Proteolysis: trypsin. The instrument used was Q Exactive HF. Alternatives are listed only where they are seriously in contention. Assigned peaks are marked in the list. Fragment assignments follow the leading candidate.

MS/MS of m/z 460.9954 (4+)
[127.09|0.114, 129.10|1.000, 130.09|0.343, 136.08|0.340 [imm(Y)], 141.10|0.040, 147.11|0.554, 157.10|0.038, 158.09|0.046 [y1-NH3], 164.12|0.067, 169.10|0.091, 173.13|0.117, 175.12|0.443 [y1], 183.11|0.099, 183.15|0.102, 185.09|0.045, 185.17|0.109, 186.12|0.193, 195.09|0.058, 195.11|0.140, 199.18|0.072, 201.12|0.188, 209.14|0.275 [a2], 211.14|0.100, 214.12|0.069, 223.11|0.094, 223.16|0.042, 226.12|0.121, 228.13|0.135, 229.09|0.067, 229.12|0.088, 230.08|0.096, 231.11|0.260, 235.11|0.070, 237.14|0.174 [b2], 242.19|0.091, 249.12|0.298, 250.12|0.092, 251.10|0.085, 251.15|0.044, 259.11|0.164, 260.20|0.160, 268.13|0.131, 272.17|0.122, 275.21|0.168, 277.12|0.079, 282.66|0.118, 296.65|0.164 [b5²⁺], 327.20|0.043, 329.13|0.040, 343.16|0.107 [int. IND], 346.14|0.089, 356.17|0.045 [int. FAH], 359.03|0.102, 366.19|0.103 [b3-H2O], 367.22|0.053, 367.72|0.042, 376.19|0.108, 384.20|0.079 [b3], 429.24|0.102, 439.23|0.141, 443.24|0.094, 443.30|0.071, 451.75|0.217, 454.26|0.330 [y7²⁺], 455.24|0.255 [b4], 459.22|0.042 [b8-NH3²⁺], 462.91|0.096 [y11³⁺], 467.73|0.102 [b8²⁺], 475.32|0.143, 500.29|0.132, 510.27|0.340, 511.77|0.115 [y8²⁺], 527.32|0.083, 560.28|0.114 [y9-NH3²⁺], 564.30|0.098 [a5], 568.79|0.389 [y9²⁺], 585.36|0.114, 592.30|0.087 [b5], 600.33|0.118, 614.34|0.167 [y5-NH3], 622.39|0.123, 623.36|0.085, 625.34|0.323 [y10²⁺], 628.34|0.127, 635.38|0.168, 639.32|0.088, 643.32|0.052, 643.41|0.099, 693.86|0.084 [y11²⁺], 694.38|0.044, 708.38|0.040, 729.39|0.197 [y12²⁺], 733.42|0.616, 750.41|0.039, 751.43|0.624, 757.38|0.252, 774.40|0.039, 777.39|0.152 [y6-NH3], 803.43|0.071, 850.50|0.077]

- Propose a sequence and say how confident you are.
  HVFAHINDIYSVNRR, almost certain

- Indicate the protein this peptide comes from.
  RHO1 GDP-GTP exchange protein 2 (ROM2, P51862), residues 706 to 720.

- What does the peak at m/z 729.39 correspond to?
  m/z 729.39 is due to y12²⁺, that is, the last 12 residues (AHINDIYSVNRR), charge 2+.